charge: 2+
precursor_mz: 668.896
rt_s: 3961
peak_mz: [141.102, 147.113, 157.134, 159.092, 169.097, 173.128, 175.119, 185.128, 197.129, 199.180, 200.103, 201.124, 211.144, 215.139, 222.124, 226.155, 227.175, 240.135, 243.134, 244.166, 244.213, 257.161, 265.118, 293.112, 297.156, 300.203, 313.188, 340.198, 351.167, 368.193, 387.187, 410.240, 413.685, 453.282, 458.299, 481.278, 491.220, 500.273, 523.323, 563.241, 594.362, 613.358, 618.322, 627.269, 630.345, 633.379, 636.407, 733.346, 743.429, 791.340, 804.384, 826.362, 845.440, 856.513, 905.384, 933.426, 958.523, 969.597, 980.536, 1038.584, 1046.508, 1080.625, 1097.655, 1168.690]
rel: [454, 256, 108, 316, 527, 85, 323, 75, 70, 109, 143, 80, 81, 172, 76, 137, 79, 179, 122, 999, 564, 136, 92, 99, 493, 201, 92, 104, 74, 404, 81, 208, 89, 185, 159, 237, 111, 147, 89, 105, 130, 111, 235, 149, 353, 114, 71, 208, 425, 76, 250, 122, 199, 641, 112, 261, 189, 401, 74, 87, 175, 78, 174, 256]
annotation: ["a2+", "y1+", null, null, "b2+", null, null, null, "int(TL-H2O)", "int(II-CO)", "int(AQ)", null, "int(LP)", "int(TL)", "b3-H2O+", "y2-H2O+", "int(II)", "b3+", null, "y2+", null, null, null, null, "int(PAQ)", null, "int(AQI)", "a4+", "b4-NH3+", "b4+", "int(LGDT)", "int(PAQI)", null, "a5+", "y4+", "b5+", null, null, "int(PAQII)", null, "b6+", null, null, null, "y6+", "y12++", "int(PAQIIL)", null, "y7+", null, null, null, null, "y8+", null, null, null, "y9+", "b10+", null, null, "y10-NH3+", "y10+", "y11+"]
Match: APAQIILGDTLPK (99%)
Mods: none; Calculated mass: 1335.7762 Da; Share of listed intensity explained: 63%; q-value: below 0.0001; Organism: Entamoeba histolytica; Residues whose order the peaks leave open: G8-D9

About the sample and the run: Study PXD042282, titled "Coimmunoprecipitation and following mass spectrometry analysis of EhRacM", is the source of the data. Species sampled: Entamoeba histolytica HM-1:IMSS. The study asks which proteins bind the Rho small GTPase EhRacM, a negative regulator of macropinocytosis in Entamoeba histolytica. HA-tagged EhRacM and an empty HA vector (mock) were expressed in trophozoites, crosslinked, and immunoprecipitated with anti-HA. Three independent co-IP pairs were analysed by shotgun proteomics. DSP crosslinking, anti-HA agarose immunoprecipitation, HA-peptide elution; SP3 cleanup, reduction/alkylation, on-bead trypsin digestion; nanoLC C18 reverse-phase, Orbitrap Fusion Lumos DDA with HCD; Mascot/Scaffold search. enzyme=trypsin. Instrument for these spectra: Orbitrap Fusion Lumos.